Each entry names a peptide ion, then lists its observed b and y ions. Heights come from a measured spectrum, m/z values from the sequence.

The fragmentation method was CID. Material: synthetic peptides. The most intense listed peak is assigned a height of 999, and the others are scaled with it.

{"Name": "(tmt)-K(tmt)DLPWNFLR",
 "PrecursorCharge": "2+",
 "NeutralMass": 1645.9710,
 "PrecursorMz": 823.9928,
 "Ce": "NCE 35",
 "peaks": [[435.2714,20,"y3"],[456.7996,10,"b4^2+"],[549.3143,30,"y4"],[549.8392,10,"b5^2+"],[587.4281,110,"b1"],[606.8607,170,"b6^2+"],[680.3949,190,"b7^2+"],[702.4550,999,"b2"],[735.3937,20,"y5"],[736.9370,80,"b8^2+"],[832.4464,100,"y6"],[912.5919,10,"b4"],[945.5305,789,"y7"],[1060.5575,80,"y8"],[1098.6711,30,"b5"],[1212.7141,30,"b6"],[1359.7825,30,"b7"],[1472.8666,70,"b8"]]}

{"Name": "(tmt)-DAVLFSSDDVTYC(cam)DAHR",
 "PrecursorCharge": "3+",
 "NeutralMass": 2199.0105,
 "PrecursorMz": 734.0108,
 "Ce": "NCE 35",
 "peaks": [[312.1779,60,"y2"],[329.6399,40,"y5^2+"],[345.1971,20,"b1"],[383.2150,110,"y3"],[411.1716,100,"y6^2+"],[416.2343,60,"b2"],[461.6954,200,"y7^2+"],[498.2419,140,"y4"],[511.2296,130,"y8^2+"],[515.3027,330,"b3"],[568.7431,80,"y9^2+"],[626.2566,50,"y10^2+"],[628.3867,729,"b4"],[658.2726,480,"y5"],[669.7726,70,"y11^2+"],[713.2886,200,"y12^2+"],[775.4551,639,"b5"],[786.8228,40,"y13^2+"],[821.3359,619,"y6"],[843.3649,50,"y14^2+"],[862.4872,230,"b6"],[892.8990,10,"y15^2+"],[922.3836,999,"y7"],[928.4176,20,"y16^2+"],[949.5192,50,"b7"],[1013.4567,200,"b16^2+"],[1021.4520,170,"y8"],[1064.5461,130,"b8"],[1136.4789,90,"y9"],[1179.5731,360,"b9"],[1251.5059,50,"y10"],[1278.6415,130,"b10"],[1338.5380,40,"y11"],[1379.6892,50,"b11"],[1425.5699,30,"y12"]]}

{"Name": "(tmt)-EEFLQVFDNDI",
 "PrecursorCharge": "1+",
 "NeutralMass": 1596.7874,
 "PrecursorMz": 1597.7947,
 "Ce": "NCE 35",
 "peaks": [[488.2554,80,"b2"],[635.3238,170,"b3"],[748.4079,270,"b4"],[876.4664,719,"b5"],[975.5349,639,"b6"],[1122.6033,270,"b7"],[1237.6302,999,"b8"],[1239.5892,20,"y10"],[1351.6731,220,"b9"],[1466.7001,709,"b10"]]}

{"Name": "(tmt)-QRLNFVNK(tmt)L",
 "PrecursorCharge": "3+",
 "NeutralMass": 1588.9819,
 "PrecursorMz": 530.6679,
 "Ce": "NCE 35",
 "peaks": [[257.6686,98,"b2^2+"],[314.2106,39,"b3^2+"],[358.2288,78,"b1"],[371.2321,176,"b4^2+"],[444.7663,353,"b5^2+"],[489.3598,274,"y2"],[494.3005,333,"b6^2+"],[514.3299,39,"b2"],[551.3220,235,"b7^2+"],[603.4027,999,"y3"],[616.8875,39,"y8^2+"],[627.4139,20,"b3"],[702.4711,372,"y4"],[729.9509,20,"b8^2+"],[741.4569,39,"b4"],[849.5396,78,"y5"],[888.5253,39,"b5"],[963.5825,39,"y6"],[987.5937,39,"b6"],[1076.6665,39,"y7"],[1101.6366,39,"b7"]]}

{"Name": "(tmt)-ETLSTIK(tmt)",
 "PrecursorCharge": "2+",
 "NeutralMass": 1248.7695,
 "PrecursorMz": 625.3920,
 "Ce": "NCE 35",
 "peaks": [[359.2128,579,"b1"],[376.2757,869,"y1"],[446.2893,10,"y6^2+"],[460.2605,450,"b2"],[489.3598,400,"y2"],[573.3445,569,"b3"],[590.4075,440,"y3"],[660.3766,380,"b4"],[677.4395,999,"y4"],[761.4243,390,"b5"],[790.5236,509,"y5"],[874.5083,370,"b6"],[891.5712,949,"y6"]]}

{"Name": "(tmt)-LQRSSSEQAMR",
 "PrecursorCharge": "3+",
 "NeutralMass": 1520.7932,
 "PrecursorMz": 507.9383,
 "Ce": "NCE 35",
 "peaks": [[175.1190,190,"y1"],[306.1594,40,"y2"],[314.2106,150,"b3^2+"],[317.6525,10,"y5^2+"],[343.2543,120,"b1"],[357.7266,40,"b4^2+"],[361.1685,20,"y6^2+"],[377.1966,110,"y3"],[401.2426,40,"b5^2+"],[404.6845,10,"y7^2+"],[444.7587,50,"b6^2+"],[448.2005,10,"y8^2+"],[471.3128,120,"b2"],[509.2800,10,"b7^2+"],[526.2511,30,"y9^2+"],[573.3093,420,"b8^2+"],[590.2804,60,"y10^2+"],[608.8278,999,"b9^2+"],[627.4139,20,"b3"],[634.2977,100,"y5"],[674.3480,559,"b10^2+"],[721.3298,130,"y6"],[808.3618,90,"y7"],[895.3938,110,"y8"],[1216.6483,20,"b9"]]}